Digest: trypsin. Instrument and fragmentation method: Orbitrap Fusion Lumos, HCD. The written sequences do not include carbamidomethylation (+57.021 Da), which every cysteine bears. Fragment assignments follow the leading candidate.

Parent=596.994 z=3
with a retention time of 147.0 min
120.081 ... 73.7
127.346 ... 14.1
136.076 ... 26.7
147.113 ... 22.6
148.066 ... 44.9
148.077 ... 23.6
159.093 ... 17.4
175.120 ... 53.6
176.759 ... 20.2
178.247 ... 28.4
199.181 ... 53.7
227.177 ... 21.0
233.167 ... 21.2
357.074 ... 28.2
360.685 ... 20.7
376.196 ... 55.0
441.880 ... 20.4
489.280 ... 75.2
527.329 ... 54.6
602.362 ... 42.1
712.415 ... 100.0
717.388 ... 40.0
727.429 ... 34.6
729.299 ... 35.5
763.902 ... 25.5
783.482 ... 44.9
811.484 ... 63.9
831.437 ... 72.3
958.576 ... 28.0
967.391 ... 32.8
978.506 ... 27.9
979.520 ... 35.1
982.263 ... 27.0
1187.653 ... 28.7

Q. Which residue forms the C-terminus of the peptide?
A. Residue: arginine (R).

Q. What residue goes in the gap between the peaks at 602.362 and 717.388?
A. It works out to 115.026, which fits aspartate (D) (residue mass 115.027).

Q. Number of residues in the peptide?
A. The peptide has 17 residues.

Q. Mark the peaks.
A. 175.120: y1 +R | 376.196: y4 +SGG | 489.280: y5 +L | 602.362: y6 +L | 717.388: y7 +D | 831.437: y8 +N | 978.506: y9 +F | 527.329: b5 | 712.415: b7 +AN | 811.484: b8 +V | 199.181: int. LL-CO | 227.177: int. LL | 120.081: imm. F

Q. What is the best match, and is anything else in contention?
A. RIGSIANVFNDLLSGGR (99%)

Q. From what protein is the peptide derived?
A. DUF19 domain-containing protein (CELE_T19B10.2, Q22562), residues 248 to 264.

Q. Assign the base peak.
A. At m/z 712.415 the ion is b7, which denotes the first 7 residues (RIGSIAN), charge 1+.

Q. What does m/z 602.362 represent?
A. Ion y6 is the peak at m/z 602.362: the last 6 residues (LLSGGR), charge 1+.